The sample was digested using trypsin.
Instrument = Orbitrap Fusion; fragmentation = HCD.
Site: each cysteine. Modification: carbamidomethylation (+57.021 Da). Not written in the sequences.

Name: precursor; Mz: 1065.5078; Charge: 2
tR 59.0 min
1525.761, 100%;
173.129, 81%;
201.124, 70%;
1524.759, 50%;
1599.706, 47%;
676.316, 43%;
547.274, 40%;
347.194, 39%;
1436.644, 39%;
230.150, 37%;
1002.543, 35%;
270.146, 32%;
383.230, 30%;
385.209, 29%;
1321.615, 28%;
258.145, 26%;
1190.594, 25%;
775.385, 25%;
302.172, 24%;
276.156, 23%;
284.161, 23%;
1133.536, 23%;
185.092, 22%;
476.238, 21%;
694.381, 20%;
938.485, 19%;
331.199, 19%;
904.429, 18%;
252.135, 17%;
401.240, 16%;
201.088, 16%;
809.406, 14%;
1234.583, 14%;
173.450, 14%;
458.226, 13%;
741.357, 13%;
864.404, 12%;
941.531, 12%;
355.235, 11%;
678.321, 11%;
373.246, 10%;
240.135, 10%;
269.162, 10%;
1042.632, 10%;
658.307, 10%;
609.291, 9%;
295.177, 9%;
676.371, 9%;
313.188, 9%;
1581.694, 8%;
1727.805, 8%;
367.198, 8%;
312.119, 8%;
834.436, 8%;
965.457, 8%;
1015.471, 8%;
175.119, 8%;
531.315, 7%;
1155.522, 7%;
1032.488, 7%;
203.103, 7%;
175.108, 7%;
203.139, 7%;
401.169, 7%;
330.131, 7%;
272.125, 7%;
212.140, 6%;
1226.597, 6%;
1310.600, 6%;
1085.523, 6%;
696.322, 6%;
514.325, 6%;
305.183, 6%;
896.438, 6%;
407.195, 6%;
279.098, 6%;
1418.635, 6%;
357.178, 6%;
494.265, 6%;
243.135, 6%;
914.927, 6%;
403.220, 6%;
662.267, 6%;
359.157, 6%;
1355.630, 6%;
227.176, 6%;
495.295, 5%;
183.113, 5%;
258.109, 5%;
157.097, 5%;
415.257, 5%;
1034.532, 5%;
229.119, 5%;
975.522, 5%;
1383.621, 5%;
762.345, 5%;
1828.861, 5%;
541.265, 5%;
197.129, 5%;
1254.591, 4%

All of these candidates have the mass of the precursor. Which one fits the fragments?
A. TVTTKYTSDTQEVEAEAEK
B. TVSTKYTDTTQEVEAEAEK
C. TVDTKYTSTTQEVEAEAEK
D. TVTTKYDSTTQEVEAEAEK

Answer: D

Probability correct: 99%
Matched peaks: 173.129 is a2; 175.108 is int. TT-CO; 183.113 is b2-H2O; 185.092 is int. TT-H2O; 201.088 is int. EA; 201.124 is b2; 203.103 is int. TT; 212.140 is int. TK-H2O; 229.119 is int. EV; 230.150 is int. TK; 258.109 is int. QE; 258.145 is y2-H2O; 272.125 is int. AEA; 276.156 is y2; 279.098 is int. YD; 284.161 is b3-H2O; 302.172 is b3; 312.119 is int. EAE-H2O; 313.188 is int. TTK-H2O; 330.131 is int. EAE; 331.199 is int. TTK; 347.194 is y3; 357.178 is int. QEV; 359.157 is int. TQE; 385.209 is b4-H2O; 401.169 is int. EAEA; 403.220 is b4; 407.195 is int. KYD; 458.226 is y4-H2O; 476.238 is y4; 494.265 is int. TTKY; 531.315 is b5; 547.274 is y5; 658.307 is y6-H2O; 676.316 is y6; 676.371 is b6-H2O; 678.321 is b12++; 694.381 is b6; 775.385 is y7; 809.406 is b7; 864.404 is y15++; 896.438 is b8; 904.429 is y8; 914.927 is y16++; 965.457 is y17++; 1032.488 is y9; 1133.536 is y10; 1226.597 is b11; 1234.583 is y11; 1321.615 is y12; 1355.630 is b12; 1418.635 is y13-H2O; 1436.644 is y13; 1581.694 is y14-H2O; 1599.706 is y14; 1727.805 is y15; 1828.861 is y16